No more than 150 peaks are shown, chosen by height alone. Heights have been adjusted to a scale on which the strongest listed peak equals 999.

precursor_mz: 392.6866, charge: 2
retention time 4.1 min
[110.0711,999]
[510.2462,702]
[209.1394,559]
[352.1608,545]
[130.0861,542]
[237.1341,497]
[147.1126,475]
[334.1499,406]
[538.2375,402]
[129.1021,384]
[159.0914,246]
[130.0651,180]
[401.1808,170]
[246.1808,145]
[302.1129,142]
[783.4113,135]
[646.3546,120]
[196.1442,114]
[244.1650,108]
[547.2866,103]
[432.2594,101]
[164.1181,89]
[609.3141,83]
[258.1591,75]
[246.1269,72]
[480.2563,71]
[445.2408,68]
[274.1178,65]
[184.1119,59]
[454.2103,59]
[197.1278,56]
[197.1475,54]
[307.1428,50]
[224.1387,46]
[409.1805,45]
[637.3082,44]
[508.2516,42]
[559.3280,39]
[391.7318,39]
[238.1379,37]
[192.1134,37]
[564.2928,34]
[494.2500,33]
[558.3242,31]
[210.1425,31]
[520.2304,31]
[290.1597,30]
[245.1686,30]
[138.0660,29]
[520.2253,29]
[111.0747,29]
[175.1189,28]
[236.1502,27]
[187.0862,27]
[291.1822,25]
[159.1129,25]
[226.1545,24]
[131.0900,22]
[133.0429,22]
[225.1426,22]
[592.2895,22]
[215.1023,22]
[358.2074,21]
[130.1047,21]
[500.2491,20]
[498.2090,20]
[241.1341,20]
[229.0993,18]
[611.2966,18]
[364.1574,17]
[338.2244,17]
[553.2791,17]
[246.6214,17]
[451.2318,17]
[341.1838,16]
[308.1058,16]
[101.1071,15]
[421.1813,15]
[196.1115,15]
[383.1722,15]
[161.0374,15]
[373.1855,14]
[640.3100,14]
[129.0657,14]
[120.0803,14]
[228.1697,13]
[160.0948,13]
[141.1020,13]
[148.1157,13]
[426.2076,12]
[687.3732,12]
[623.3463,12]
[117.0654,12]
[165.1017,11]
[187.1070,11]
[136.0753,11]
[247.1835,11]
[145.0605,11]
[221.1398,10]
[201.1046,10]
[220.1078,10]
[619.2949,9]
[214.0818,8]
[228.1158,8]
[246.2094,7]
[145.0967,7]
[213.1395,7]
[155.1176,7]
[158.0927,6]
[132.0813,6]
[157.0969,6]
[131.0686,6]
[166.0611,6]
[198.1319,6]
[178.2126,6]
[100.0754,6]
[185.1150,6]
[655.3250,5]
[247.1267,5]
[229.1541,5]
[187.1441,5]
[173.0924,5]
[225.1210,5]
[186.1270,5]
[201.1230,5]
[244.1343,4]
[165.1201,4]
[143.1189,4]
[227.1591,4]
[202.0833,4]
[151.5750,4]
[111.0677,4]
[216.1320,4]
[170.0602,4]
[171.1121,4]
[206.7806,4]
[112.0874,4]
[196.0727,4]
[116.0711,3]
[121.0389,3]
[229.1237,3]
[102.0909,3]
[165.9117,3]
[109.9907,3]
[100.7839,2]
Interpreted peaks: 130.0861 y1-NH3 | 147.1126 y1 | 129.1021 y1-H2O | 454.2103 y3 | 307.1428 y2 | 131.0900 y1-NH3 13C | 133.0429 imm C(cam) | 130.1047 y1-H2O 13C | 553.2791 y4 | 101.1071 imm K | 640.3100 y5 | 120.0803 imm F | 148.1157 y1 13C | 117.0654 a2 | 145.0605 b2 | 214.0818 b3-H2O
Putative peptide: GSSVFC[Carbamidomethyl]K
P(correct): 90%
Other candidates: nothing close
Modifications: carbamidomethylation on C6
Calculated mass: 783.3585 Da
Backbone bonds with an ion: 5 of 6
Stretches of unproven order: G1-S2

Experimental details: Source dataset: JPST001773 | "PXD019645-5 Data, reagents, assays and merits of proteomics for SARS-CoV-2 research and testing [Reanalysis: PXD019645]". The sample was digested using trypsin. Instrument of acquisition: Orbitrap Fusion Lumos.